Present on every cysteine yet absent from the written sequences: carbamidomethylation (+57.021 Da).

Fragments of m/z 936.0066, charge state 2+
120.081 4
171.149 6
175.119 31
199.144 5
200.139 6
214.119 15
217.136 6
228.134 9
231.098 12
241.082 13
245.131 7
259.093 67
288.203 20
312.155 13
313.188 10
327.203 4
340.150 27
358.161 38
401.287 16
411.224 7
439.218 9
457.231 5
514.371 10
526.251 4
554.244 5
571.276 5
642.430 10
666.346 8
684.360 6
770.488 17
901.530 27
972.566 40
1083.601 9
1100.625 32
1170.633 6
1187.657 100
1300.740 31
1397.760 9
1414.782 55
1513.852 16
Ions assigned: y1 +R (175.119), y2 +I (288.203), y3 +I (401.287), y4 +L (514.371), y5 +Q (642.430), y6 +Q (770.488), y7 +M (901.530), y8 +A (972.566), y9 +Q (1100.625), y10 +S (1187.657), y11 +L (1300.740), y12 +N (1414.782), y13 +V (1513.852), b2 +EE (259.093), b3 +V (358.161), b4 +V (457.231), b5 +N (571.276), b6 +L (684.360), y9-NH3 (1083.601), y10-NH3 (1170.633), y12-NH3 (1397.760), b2-H2O (241.082), b3-H2O (340.150), b4-H2O (439.218), b5-NH3 (554.244), b6-H2O (666.346), a2 (231.098), int VV-CO (171.149), int VV (199.144), int NL-CO (200.139), int VN (214.119), int NL (228.134), int VVN (313.188), int VNL (327.203)
Suggested sequence: EEVVNLSQAMQQLIIR, high, 99%
PTMs: none | Molecular formula: C80H139N23O26S | Error: +0.2 ppm | Share of listed intensity explained: 94% | Bonds covered: 14 of 15 | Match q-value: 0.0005 | Order taken from the database: none

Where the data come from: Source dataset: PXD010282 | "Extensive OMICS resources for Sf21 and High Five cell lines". The study covers Spodoptera frugiperda and Trichoplusia ni. The sample: strain: Sf21; material: cells; extract: tryptic peptides, high pH reversed-phase prefractionated; method: MaxQuant Andromeda peak list, HCD FTMS. Digestion of the proteins employed trypsin. The software merged each recognised isotope cluster into one peak at charge 1.